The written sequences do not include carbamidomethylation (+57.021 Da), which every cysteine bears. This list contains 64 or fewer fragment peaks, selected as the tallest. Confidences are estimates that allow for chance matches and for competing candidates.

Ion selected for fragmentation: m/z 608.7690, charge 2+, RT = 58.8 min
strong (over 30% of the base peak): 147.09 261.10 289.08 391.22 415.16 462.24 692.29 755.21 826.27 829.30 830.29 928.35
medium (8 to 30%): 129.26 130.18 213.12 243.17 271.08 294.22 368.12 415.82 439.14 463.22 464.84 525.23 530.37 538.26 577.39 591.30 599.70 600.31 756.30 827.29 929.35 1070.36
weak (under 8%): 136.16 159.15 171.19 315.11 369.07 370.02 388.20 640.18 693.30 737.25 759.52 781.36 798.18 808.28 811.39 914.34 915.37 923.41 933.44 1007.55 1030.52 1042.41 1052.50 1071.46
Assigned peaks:
147.09,y1 +K
294.22,y2 +F
391.22,y3 +P
462.24,y4 +A
577.39,y5 +D
692.29,y6 +D
829.30,y7 +H
415.16,y7 2+
928.35,y8 +V
464.84,y8 2+
530.37,y9 2+ +M
289.08,b2 +[Acetyl]-DM
388.20,b3 +V
525.23,b4 +H
640.18,b5 +D
755.21,b6 +D
826.27,b7 +A
923.41,b8 +P
1070.36,b9 +F
811.39,y7-H2O
271.08,b2-H2O
370.02,b3-H2O
737.25,b6-H2O
808.28,b7-H2O
1052.50,b9-H2O
261.10,a2
599.70,prec-H2O 2+
463.22,y4 13C
693.30,y6 13C
756.30,b6 13C
827.29,b7 13C
830.29,y7 13C
929.35,y8 13C
1071.46,b9 13C
Sequence: [Acetyl]-DMVHDDAPFK
ID confidence: leaning, 70%
Observed mass: 1215.523 Da

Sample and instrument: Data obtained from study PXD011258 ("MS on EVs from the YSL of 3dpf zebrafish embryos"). Taxonomy: Danio rerio. Recorded for this sample: material: extracellular vesicles. Digestion of the proteins employed trypsin. Instrument: LTQ Orbitrap, HCD. MS2 resolution: low (0.5 m/z tolerance).